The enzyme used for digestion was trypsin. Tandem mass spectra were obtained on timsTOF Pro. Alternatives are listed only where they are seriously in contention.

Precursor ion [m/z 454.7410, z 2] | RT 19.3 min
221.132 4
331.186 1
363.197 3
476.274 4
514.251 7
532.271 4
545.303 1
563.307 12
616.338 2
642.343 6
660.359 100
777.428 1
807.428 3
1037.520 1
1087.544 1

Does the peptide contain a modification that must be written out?
None.

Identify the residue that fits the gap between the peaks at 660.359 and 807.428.
A difference of 147.069 is observed; it matches phenylalanine (F), residue mass 147.068.

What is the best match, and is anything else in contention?
* TFPSLTDK, probability 99%

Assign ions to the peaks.
476.274 -> y4, 563.307 -> y5, 660.359 -> y6, 807.428 -> y7, 545.303 -> y5-H2O, 642.343 -> y6-H2O, 221.132 -> a2, 514.251 -> int PSLTD

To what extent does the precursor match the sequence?
The error is +2.6 ppm relative to the theoretical m/z of 454.7398.

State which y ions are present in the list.
y4, y5, y6 and y7.